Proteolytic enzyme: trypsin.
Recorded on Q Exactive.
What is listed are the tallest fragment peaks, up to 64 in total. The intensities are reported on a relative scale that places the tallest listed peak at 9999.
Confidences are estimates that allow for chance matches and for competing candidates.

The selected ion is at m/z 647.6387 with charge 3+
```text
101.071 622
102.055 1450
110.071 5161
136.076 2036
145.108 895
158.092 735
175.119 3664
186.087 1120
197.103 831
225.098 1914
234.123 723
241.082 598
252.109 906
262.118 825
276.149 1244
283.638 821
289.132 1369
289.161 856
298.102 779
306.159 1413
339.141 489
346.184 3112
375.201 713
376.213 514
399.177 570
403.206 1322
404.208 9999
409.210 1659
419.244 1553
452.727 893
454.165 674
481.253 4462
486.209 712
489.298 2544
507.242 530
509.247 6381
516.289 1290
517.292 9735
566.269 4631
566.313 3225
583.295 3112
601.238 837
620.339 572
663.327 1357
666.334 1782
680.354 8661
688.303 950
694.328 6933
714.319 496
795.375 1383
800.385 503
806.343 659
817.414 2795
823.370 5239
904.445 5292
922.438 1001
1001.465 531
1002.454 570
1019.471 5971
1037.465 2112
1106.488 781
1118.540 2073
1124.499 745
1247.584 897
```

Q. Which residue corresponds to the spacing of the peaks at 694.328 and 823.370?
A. Observed difference: 129.042. Matching residue: glutamate (E). Residue mass: 129.043.

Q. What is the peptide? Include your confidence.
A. [iTRAQ4plex]-GSGYGQEVDSHNFIMR
ID confidence: very high, 99%

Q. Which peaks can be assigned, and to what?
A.
- imm. Q, 101.071
- imm. E, 102.055
- imm. H, 110.071
- imm. Y, 136.076
- intact tag, 145.108
- y1-NH3, 158.092
- y1, 175.119
- int(GQ), 186.087
- int(SH-CO), 197.103
- int(SH), 225.098
- int(NF-CO), 234.123
- int(HN), 252.109
- int(NF), 262.118
- y2-NH3, 289.132
- b2, 289.161
- y2, 306.159
- int(SHN), 339.141
- b3, 346.184
- int(NFI), 375.201
- int(HNF), 399.177
- y6^2, 409.210
- y3, 419.244
- y7^2, 452.727
- int(DSHN), 454.165
- a4, 481.253
- int(SHNF), 486.209
- b4, 509.247
- b5, 566.269
- y4, 566.313
- y5-NH3, 663.327
- a6, 666.334
- y5, 680.354
- b12^2, 688.303
- b6, 694.328
- a7, 795.375
- y6-NH3, 800.385
- b7-NH3, 806.343
- y6, 817.414
- b7, 823.370
- y7, 904.445
- b8, 922.438
- y8-H2O, 1001.465
- y8-NH3, 1002.454
- y8, 1019.471
- b9, 1037.465
- b10-H2O, 1106.488
- y9, 1118.540
- b10, 1124.499
- y10, 1247.584

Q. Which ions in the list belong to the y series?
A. y1, y2, y3, y4, y5, y6, y7, y8, y9 and y10.

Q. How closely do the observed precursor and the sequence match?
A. Computed m/z 647.6396, giving -1.3 ppm error.